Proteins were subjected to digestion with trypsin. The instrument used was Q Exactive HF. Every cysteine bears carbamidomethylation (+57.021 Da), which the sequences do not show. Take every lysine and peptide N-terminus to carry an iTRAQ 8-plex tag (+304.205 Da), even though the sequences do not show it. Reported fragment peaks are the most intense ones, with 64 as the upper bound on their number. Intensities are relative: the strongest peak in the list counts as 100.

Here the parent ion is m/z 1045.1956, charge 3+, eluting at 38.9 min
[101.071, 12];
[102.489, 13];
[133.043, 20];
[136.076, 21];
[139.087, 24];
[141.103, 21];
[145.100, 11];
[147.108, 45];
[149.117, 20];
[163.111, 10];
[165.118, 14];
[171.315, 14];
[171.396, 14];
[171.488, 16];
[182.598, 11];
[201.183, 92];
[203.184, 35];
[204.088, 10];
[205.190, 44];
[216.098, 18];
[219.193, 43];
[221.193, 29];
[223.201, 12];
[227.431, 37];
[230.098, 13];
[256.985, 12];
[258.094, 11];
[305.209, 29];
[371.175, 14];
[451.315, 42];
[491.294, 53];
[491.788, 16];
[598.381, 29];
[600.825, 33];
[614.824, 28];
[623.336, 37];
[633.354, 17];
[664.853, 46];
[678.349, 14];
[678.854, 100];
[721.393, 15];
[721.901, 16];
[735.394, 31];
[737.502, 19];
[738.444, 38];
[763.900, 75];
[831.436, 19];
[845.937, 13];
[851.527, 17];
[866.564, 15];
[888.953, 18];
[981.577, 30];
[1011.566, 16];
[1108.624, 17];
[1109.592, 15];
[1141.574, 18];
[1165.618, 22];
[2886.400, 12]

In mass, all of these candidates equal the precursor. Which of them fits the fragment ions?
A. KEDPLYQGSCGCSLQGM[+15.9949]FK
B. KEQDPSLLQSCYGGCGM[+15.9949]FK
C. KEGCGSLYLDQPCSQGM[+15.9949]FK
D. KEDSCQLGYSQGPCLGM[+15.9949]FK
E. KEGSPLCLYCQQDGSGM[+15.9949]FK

Select D (KEDSCQLGYSQGPCLGM[+15.9949]FK).

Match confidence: confident
Ion assignments:
101.07  Imm-Q
133.04  Imm-C(cam)
136.08  Imm-Y
305.21  whole tag
371.18  internal PCL
451.32  y1
491.29  b3++
598.38  y2
614.82  b5++
678.85  b6++
735.39  b7++
737.50  b1
738.44  y4-CH4SO
763.90  b8++
851.53  y5-CH4SO
866.56  b2
888.95  b10++
981.58  b3